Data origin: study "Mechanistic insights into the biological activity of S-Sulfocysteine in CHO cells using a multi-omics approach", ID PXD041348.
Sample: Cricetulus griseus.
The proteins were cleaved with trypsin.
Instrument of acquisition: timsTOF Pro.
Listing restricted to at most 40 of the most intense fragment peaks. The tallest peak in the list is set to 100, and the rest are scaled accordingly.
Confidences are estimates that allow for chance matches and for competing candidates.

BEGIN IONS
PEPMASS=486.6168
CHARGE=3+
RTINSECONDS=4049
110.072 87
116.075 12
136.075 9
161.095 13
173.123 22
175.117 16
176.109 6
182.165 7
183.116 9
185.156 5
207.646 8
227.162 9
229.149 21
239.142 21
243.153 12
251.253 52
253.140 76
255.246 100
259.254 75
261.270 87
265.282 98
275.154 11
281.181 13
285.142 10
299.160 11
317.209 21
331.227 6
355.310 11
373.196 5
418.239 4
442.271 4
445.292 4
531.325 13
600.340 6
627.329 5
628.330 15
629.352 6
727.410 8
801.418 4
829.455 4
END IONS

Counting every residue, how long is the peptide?
Number of residues: 11.

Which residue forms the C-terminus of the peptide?
That is arginine (R).

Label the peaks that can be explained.
* 175.117 = y(1)
* 418.239 = y(4)
* 531.325 = y(5)
* 442.271 = b(1)
* 628.330 = b(3)
* 727.410 = b(4)
* 600.340 = a(3)
* 110.072 = imm(H)

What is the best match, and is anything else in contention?
(tmtpro)-HGEVTVLSVGR, very high

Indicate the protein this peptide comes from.
RELT-like protein 1 isoform X4 (LOC100773300, A0A9J7J865), residues 218 to 228.

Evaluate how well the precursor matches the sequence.
-2.5 ppm, based on a calculated m/z of 486.6180.